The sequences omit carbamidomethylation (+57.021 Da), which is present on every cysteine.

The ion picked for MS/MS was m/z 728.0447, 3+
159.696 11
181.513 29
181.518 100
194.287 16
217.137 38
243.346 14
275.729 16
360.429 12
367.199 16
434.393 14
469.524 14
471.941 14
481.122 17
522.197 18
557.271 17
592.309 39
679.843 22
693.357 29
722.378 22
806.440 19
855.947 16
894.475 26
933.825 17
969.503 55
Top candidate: MLDLDRLPSTFSLTPQYGK (prob. 90%)
Modifications: none | Share of listed intensity explained: 37% | Bond coverage: 5 of 18 | Species: Chlamydomonas reinhardtii | Measured neutral mass: 2181.112 Da | Order not shown by the fragments: M1-L2, D3-S12, P15-Q16, Y17-K19
Assignments:
mz,ion
367.199,y3
592.309,y5
693.357,y6
806.440,y7
969.503,y17^2
679.843,b12-18^2
217.137,a2

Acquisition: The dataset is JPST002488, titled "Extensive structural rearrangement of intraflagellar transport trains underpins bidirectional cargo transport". Taxon: Chlamydomonas reinhardtii. Conditions of this sample: strain: CC-4422 (dhc1b-3, mt+); genotype: dhc1b-3 temperature-sensitive dynein-2 heavy chain mutant; material: cilia; treatment: 34 °C for 10 hours, in situ DSSO cross-linking; medium: Tris-acetate-phosphate (TAP); extract: DSSO cross-linked peptides, size exclusion chromatography fraction; fraction: SEC C4. For digestion, trypsin was used. The data come from Orbitrap Eclipse.